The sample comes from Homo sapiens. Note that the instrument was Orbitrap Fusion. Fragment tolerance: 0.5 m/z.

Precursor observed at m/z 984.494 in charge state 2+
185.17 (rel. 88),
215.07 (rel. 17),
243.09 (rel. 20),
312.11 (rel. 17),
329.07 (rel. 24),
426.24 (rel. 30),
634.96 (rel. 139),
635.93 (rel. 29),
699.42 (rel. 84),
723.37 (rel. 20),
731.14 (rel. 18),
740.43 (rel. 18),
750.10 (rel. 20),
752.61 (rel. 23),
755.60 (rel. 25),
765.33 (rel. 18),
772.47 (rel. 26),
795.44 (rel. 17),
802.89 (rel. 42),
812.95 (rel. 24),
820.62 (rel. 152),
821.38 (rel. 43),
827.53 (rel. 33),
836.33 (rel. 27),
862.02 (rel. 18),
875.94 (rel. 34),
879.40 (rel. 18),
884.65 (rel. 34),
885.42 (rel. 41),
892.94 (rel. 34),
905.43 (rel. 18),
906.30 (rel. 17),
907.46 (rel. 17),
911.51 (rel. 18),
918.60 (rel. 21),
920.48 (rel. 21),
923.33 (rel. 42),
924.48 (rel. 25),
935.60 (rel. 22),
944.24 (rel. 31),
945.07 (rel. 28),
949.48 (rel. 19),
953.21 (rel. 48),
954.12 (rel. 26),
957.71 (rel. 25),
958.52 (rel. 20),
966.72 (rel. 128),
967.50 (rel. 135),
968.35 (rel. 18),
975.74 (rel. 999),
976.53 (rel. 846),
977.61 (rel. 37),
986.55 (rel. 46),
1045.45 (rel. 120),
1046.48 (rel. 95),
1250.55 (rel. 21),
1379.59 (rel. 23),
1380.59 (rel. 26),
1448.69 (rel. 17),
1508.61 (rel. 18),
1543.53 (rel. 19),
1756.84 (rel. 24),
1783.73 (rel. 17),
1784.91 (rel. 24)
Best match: QAELEEGR[Label:13C(6)15N(4)]PQHQEQLR[Label:13C(6)15N(4)]
ID confidence: near certain, 99%
Could also be: none in contention
Elemental formula: C68[13C]12H130N20[15N]8O29
Theoretical neutral mass: 1966.9724 Da
Share of listed intensity explained: 47%
Bonds covered: 7 of 15
Protein: Golgi integral membrane protein 4 (GOLIM4, O00461)
Position in protein: 463-478
Residues whose order the peaks leave open: A2-E3, L4-E5, G7-R8, P9-E13, Q14-L15
Peak identities:
y1 185.17
y3 426.24
y8 1045.45
y10++ 634.96
y11++ 699.42
y15++ 920.48
b3 329.07
b8 923.33
y10-H2O 1250.55
y11-H2O 1379.59
y11-NH3 1380.59
y14-H2O++ 875.94
b3-NH3 312.11
b8-H2O 905.43
y13++ or y6 820.62
parent-H2O++ 975.74
b8 isotope 924.48
y8 isotope 1046.48